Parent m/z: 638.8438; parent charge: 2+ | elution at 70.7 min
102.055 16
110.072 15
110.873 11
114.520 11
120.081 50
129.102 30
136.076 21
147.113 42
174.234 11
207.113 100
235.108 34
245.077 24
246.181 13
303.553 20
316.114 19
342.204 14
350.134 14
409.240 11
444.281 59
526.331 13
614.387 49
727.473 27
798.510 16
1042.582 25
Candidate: SFDEALGLPTVK
P(correct): 0.99
PTMs: none; Chemical formula: C58H93N13O19; Error: +1.5 ppm; Backbone bonds with an ion: 8 of 11; Protein's organism: Bos taurus; Measured neutral mass: 1275.673 Da
Peaks accounted for: 147.11 -> y1; 246.18 -> y2; 444.28 -> y4; 614.39 -> y6; 727.47 -> y7; 798.51 -> y8; 1042.58 -> y10; 235.11 -> b2; 350.13 -> b3; 129.10 -> y1-H2O; 207.11 -> a2; 245.08 -> int. DE; 316.11 -> int. DEA; 102.06 -> imm E; 120.08 -> imm F

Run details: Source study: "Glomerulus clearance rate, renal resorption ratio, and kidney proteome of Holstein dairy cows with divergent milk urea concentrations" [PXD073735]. The sample was obtained from Bos taurus. Conditions of this sample: strain: German Holstein; material: kidney cortex and medulla; medium: total mixed ration, 15% crude protein. The digest was prepared with trypsin. Measured on Q Exactive HF.